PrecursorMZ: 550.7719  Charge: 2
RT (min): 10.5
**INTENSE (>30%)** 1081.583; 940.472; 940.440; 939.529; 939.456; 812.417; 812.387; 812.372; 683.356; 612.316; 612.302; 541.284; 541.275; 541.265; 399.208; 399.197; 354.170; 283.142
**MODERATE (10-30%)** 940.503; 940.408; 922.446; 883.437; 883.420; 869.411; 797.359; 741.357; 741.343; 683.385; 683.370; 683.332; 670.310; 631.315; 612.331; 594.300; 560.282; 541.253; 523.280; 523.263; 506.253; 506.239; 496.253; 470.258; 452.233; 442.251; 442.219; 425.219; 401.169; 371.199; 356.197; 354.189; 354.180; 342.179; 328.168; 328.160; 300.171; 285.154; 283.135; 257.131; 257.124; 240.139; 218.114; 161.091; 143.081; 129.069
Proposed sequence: AAGGAAAAAAEAGAA, probability 99%
Modified residues: none
Chemical formula: C44H73N15O18
Calculated mass: 1099.5258 Da
Intensity explained: 30%
From protein: Myristoylated alanine-rich C-kinase substrate (MARCKS, P29966)
Protein's organism: Homo sapiens
Observed mass: 1099.529 Da
Ion assignments:
812.387	b11
612.316	b9
541.275	b8
683.356	b10
940.440	b13
399.197	b6
328.160	b5
161.091	y2
523.263	b8-18
143.081	b2
257.124	b4
285.154	AAAA internal
631.315	y8
452.233	b7-18
594.300	b9-18
883.420	b12
922.446	b13-18
218.114	y3

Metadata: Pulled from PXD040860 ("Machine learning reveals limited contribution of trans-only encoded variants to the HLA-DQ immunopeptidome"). Organism of origin: Homo sapiens. The sample: run type: fraction series; strain: IHW09090; material: HLA-homozygous B lymphoblastoid cells; medium: RPMI with 15% fetal bovine serum and sodium pyruvate; extract: HLA-DQ-bound peptides (SPVL3 antibody affinity eluate); fraction: RP-HPLC fraction 16. The spectra come from peptides that were not subjected to protease digestion. Data were collected on TripleTOF 5600.